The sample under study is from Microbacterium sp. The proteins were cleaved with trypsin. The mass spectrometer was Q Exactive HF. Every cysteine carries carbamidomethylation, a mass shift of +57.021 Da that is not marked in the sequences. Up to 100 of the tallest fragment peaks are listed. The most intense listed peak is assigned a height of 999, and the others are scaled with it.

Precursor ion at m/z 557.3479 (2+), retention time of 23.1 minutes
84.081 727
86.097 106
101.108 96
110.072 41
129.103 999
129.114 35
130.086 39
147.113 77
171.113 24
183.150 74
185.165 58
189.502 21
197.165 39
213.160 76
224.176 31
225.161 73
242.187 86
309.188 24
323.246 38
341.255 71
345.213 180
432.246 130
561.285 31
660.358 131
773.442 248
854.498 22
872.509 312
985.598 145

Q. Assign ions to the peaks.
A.
129.103	y1-H2O
84.081	Imm-K-NH3
872.509	y8
773.442	y7
345.213	y3
985.598	y9
660.358	y6
432.246	y4
86.097	Imm-L/I
101.108	a1
242.187	b2
147.113	y1
213.160	int LV
225.161	b2-NH3
341.255	b3
185.165	int LV-CO
130.086	y1-NH3
323.246	b3-H2O
224.176	b2-H2O
561.285	y5
854.498	y8-H2O

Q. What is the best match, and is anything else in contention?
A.
1. KLVIVESPTK (confidence 99%)